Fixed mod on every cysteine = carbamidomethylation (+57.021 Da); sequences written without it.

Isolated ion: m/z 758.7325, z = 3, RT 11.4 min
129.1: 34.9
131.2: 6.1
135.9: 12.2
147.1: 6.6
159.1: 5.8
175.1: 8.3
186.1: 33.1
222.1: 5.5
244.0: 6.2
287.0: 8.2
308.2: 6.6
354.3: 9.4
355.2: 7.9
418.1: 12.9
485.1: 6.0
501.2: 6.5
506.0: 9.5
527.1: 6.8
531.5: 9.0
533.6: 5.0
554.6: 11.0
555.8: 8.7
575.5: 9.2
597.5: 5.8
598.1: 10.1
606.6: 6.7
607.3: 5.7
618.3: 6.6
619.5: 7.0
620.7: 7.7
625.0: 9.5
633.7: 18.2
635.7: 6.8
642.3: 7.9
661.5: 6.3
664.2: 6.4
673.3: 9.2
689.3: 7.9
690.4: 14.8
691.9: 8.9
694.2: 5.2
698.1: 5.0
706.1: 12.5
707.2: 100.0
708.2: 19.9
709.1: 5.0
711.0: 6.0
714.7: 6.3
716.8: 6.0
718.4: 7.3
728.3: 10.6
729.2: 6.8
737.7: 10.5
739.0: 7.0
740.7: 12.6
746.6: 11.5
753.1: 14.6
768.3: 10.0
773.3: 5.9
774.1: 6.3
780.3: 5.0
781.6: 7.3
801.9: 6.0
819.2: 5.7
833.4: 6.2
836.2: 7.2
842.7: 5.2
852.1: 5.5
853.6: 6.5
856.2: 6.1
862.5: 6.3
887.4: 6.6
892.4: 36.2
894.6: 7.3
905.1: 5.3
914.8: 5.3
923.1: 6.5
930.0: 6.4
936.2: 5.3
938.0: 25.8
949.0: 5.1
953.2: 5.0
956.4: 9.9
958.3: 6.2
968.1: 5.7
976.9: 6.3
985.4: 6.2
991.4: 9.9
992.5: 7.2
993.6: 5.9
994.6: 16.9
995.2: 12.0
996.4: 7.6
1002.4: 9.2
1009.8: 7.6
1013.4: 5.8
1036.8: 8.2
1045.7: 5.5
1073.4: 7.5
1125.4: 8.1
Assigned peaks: {"y1 +R": 175.1, "y7": 707.2, "y7(2+)": 354.3, "y9 +GK": 892.4, "y10 +V": 991.4, "y12(2+) +SA": 575.5, "y19(2+)": 887.4, "y20(2+) +T": 938.0, "y21(2+) +L": 994.6, "y22(3+) +Q": 706.1, "b2 +SA": 159.1, "b3 +Q": 287.0, "b5 +LT": 501.2, "b7 +AR": 728.3, "b12": 1125.4, "b15(2+) +SAV": 691.9, "y2-H2O": 244.0, "y4-H2O or y8(2+)": 418.1, "y7 13C": 708.2, "y10 13C": 992.5}
Possible peptides:
- SAQLTARPGATASAVGKPSSSSSR | very high
Elemental formula: C92H160N32O35 | Monoisotopic mass: 2273.1724 Da | Intensity explained: 34% | Cleavages seen: 10 of 23 | Order not shown by the fragments: S1-A2, A6-R7, P8-A12, S13-A14, G16-K17, P18-S23

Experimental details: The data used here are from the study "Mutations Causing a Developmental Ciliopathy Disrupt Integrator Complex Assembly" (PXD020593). The study's record names Drosophila melanogaster and Homo sapiens. Digestion: trypsin. Acquisition instrument: Orbitrap Fusion. Expect fragment mass errors of up to 0.5 m/z.